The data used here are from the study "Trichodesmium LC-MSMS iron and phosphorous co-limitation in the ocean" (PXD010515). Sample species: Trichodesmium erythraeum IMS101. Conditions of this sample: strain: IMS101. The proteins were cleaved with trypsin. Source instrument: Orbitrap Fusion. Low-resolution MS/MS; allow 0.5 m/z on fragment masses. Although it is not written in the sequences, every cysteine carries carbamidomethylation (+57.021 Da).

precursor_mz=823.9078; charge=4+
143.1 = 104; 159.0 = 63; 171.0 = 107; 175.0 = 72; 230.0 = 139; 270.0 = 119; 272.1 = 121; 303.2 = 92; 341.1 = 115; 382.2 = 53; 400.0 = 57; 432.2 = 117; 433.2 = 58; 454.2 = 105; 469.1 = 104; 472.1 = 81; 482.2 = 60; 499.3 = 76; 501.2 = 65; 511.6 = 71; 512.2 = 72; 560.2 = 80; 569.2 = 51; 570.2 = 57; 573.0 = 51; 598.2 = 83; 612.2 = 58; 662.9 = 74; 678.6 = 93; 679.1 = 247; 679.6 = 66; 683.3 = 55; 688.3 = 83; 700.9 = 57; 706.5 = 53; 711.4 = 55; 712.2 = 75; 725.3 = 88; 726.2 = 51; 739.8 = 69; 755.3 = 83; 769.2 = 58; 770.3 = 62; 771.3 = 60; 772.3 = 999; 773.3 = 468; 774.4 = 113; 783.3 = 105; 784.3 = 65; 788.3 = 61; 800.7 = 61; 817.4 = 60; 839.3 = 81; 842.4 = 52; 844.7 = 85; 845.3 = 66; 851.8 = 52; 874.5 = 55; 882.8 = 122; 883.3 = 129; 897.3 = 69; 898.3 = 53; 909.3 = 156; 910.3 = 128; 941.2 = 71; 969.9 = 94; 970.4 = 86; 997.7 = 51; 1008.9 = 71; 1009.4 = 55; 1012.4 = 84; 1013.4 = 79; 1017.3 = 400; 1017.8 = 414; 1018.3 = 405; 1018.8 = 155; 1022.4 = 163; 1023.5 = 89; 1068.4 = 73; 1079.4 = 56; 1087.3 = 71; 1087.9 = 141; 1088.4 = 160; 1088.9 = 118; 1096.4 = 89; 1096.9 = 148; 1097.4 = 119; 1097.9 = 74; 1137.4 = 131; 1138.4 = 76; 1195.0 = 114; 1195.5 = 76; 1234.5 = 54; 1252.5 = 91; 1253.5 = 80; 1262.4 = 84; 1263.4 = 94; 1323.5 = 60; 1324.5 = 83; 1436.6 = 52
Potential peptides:
  GLTQVMSAVTLGTPGDAQELADDLHPQDEKR: 0.99
Molecular formula: C138H226N40O51S
Calculated monoisotopic mass: 3291.6041 Da
Share of listed intensity explained: 41%
Bond coverage: 19 of 30
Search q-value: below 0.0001
Protein match: Polyribonucleotide nucleotidyltransferase (pnp, Q115K2)
Protein positions: 355-385
Organism: Trichodesmium erythraeum
Residues the ladder does not order: G1-L2, M6-A8, V9-L11, G12-T13, P14-D16, A17-Q18, P26-D28
Peak assignments: 772.3 (y6), 773.3 (y6 13C), 1017.8 (y18^2), 1022.4 (y8), 909.3 (y7), 1096.9 (y20^2), 1137.4 (y9), 883.3 (y15^2), 272.1 (b3), 432.2 (y3), 171.0 (b2), 783.3 (y13^2), 143.1 (a2), 303.2 (y2), 1252.5 (y10), 1023.5 (y8 13C), 970.4 (b10-H2O), 755.3 (y6-NH3), 1253.5 (y10 13C), 499.3 (b5), 1138.4 (y9 13C), 175.0 (y1), 770.3 (b8-H2O), 788.3 (b8), 1323.5 (y11), 482.2 (b5-NH3), 612.2 (b6-H2O), 400.0 (b4), 1234.5 (y10-H2O), 382.2 (b4-H2O), 1436.6 (y12), 569.2 (y9^2)